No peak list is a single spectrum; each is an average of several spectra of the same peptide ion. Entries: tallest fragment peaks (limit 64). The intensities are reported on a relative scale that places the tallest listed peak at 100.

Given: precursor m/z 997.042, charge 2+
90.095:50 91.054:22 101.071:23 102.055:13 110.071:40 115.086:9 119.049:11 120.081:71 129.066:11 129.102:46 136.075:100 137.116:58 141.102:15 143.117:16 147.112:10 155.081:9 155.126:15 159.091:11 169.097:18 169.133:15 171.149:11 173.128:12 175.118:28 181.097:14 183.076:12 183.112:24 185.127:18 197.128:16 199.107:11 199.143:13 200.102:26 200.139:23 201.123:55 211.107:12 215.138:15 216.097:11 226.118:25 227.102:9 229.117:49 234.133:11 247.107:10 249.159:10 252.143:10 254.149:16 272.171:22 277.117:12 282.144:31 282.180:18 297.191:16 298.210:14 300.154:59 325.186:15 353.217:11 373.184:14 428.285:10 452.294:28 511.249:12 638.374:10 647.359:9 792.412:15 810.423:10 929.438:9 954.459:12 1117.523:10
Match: EVAVFPAGVADK[Label:13C(6)15N(2)]YWPTVK[Label:13C(6)15N(2)]
Match confidence: 90%
Elemental formula: C83[13C]12H141N17[15N]4O25
Calculated mass: 1992.0691 Da
Explained intensity: 43%
Cleavages seen: 5 of 17
Protein's organism: Escherichia coli
Order not shown by the fragments: E1-V2, V4-Y13, P15-V17
Marked peaks: imm. Y (136.075) | imm. F (120.081) | b3 (300.154) | y1-H2O (137.116) | a2 (201.123) | b2 (229.117) | b3-H2O (282.144) | y4 (452.294) | int. PAG (226.118) | int. PAGV (325.186) | y1 (155.126) | int. FPAG (373.184) | a1 (102.055) | int. PAGVAD (511.249) | b2-H2O (211.107) | imm. W (159.091) | y5 (638.374)

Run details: The sample was sourced from Escherichia coli. Peptide fragmentation: HCD.